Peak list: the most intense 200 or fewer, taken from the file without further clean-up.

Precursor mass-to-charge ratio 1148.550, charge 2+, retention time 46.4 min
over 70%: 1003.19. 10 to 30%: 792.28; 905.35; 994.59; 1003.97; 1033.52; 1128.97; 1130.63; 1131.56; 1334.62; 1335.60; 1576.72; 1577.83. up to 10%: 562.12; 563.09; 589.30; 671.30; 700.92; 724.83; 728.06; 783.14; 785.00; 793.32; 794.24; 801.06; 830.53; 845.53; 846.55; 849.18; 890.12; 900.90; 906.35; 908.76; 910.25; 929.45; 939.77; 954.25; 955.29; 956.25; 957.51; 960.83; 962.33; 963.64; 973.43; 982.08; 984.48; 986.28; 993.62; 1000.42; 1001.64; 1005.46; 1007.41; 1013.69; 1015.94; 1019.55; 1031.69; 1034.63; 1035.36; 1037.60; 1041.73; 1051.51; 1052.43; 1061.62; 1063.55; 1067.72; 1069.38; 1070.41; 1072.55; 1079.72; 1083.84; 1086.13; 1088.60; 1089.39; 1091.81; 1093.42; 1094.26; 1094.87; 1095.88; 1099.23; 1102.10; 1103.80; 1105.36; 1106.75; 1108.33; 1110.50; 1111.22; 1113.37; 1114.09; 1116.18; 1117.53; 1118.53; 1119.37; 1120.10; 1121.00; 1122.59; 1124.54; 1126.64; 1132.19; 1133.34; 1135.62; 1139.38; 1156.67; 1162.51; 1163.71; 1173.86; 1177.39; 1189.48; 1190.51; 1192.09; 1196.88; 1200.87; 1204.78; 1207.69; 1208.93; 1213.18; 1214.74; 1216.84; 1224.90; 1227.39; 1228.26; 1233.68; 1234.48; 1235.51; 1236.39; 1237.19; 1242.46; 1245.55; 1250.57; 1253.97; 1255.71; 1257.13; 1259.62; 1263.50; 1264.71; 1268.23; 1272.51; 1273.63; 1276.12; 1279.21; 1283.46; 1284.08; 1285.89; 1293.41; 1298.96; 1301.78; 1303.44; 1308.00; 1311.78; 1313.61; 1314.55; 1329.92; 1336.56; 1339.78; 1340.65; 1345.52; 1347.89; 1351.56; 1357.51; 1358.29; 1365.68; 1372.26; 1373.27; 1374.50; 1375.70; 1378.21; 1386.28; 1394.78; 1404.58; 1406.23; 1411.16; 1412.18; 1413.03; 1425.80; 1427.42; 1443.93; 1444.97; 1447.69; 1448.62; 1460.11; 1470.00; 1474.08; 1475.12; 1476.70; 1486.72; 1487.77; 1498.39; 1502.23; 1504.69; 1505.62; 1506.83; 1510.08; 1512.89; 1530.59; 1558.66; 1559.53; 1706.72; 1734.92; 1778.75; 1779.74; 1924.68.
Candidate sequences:
#1 YKPESDELTAEKITEFCHR, 0.99
Monoisotopic mass: 2295.0841 Da | Matched intensity: 27% | Backbone bonds with an ion: 11 of 18 | From protein: Protein disulfide-isomerase (P4hb, P09103) | Position in protein: 329-347 | Taxon: Mus musculus | Neutral mass: 2295.085 Da
Annotation:
1003.19,y17²⁺
1334.62,y11
792.28,y6
1335.60,y11 isotope
1033.52,y8
905.35,y7
1576.72,y13
1577.83,y13 isotope
1447.69,y12
1233.68,y10
562.12,y4
906.35,y7 isotope
793.32,y6 isotope
1263.50,b11
1034.63,y8 isotope
1486.72,b13-H2O
1504.69,b13
1162.51,y9
1448.62,y12 isotope
1245.55,b11-H2O
1063.55,b9
563.09,y4 isotope
1779.74,y15 isotope
962.33,b8
1778.75,y15
1505.62,b13 isotope

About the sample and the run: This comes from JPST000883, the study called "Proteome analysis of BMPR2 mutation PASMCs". Sample source (organism): Mus musculus. Recorded for this sample: material: pulmonary artery smooth muscle cells; treatment: hypoxia. Digest: trypsin. Mass spectrometer used: Orbitrap Fusion ETD. Expect fragment mass errors of up to 0.5 m/z.